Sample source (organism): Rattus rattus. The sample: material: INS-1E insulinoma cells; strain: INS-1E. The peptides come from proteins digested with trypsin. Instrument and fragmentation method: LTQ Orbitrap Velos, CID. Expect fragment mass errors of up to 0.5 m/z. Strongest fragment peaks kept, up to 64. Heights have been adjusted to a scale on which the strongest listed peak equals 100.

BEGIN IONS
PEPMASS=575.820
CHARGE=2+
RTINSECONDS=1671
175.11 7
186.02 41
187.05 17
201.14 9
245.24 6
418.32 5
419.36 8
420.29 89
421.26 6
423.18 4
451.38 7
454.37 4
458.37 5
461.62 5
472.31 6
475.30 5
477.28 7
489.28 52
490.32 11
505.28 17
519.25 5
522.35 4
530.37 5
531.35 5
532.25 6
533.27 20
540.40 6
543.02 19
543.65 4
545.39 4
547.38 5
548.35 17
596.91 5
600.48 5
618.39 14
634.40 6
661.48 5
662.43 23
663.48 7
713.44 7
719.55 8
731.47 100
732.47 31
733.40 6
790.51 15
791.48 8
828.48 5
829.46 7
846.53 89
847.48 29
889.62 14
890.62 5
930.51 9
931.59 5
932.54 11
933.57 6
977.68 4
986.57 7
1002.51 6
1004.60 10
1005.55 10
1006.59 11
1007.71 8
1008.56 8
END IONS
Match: [iTRAQ8plex]-DLEGAVSR (almost certain)
Explained intensity: 50%
Backbone bonds with an ion: 7 of 7
Fragment assignments:
175.11 → y1+
489.28 → y5+
618.39 → y6+
731.47 → y7+
420.29 → b1+
533.27 → b2+
662.43 → b3+
719.55 → b4+
790.51 → b5+
889.62 → b6+
472.31 → y5-NH3+
713.44 → y7-H2O+
505.28 → a2+
634.40 → a3+
421.26 → b1+ iso1
490.32 → y5+ iso1
663.48 → b3+ iso1
732.47 → y7+ iso1
791.48 → b5+ iso1
890.62 → b6+ iso1